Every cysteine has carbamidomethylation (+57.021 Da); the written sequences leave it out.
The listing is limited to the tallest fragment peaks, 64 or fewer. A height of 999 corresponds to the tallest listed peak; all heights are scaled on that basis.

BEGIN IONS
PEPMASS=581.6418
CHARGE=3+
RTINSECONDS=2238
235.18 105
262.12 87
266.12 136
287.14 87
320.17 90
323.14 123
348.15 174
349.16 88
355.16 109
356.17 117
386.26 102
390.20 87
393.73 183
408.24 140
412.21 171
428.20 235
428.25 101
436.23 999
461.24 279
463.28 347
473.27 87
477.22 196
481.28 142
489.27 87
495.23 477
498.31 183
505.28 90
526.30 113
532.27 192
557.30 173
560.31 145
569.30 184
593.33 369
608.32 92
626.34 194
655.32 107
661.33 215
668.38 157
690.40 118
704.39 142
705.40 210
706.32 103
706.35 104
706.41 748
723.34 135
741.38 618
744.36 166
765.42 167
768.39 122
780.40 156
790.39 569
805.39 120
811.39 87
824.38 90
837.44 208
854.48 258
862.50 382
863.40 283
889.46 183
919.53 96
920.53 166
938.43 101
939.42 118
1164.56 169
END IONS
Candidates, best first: {"AHASQLDTGGVLEFAVK": 0.98}
Modifications: none
Elemental formula: C77H123N21O25
Precursor mass error: +2.1 ppm
Intensity explained: 33%
Cleavages seen: 8 of 16
Protein match: D-xylonate dehydratase (xylD, Q9A9Z2)
Position in protein: 566-582
Stretches of unproven order: A1-Q5, E13-K17
Fragment assignments:
b4-H2O 349.16
int LEF 390.20
int LEFA 461.24
b5-H2O 477.22
int VLEF 489.27
b5 495.23
y5 593.33
b6 608.32
b7-NH3 706.32
y6 706.41
b7 723.34
b16-NH3²⁺ 790.39
b8 824.38
y8 862.50
b9-H2O 863.40
y9 919.53
b10 938.43

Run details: The sample under study is from Caulobacter vibrioides NA1000. Protease used: trypsin. MS used: timsTOF Pro.